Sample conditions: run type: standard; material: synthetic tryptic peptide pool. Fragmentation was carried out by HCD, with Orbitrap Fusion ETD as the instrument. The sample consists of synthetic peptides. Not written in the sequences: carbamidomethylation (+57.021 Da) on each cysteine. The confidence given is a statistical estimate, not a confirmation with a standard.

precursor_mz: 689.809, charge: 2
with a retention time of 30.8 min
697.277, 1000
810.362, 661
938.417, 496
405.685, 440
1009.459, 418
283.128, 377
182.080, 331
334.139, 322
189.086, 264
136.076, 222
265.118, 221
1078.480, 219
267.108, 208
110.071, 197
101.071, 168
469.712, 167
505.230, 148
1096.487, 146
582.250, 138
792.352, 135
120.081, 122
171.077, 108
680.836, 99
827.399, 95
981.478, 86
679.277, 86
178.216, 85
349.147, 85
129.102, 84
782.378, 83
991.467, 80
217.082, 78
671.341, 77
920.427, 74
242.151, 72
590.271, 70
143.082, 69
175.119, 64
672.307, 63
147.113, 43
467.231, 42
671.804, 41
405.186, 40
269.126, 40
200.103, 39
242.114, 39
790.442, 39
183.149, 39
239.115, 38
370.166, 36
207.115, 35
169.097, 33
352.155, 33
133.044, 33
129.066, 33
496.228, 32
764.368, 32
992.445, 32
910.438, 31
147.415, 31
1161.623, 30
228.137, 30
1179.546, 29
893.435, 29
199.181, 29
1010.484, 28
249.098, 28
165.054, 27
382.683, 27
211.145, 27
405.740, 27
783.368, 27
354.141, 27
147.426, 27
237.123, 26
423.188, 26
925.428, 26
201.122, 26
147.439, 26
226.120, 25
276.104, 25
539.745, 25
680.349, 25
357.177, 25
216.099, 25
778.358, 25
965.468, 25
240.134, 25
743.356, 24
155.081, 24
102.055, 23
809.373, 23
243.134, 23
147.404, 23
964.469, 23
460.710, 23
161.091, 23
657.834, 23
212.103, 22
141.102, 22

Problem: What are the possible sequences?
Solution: HESLDDLQASTY (0.99)

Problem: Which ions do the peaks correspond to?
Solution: immonium Q 101.071, immonium E 102.055, immonium H 110.071, immonium Y 136.076, int ST-CO 161.091, int ST-H2O 171.077, y1 182.080, int ST 189.086, int QA 200.103, int SL 201.122, int ES 217.082, a2 239.115, int LQ 242.151, b2-H2O 249.098, y2-H2O 265.118, b2 267.108, y2 283.128, b6^2 349.147, y3-H2O 352.155, b3 354.141, int DLQ 357.177, b7^2 405.685, y4-H2O 423.188, b8-H2O^2 460.710, b8^2 469.712, b9-H2O^2 496.228, b9^2 505.230, b10-H2O^2 539.745, b5 582.250, b11-H2O^2 590.271, b6 697.277, a7 782.378, a7 13C 783.368, b7-H2O 792.352, b7 810.362, a8 910.438, b8 938.417, b9 1009.459, b10-H2O 1078.480, b10 1096.487

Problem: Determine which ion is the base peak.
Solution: That's b6 at m/z 697.277, in other words the first 6 residues (HESLDD), charge 1+.

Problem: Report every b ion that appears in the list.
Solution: b2, b3, b5, b6, b7, b8, b9 and b10.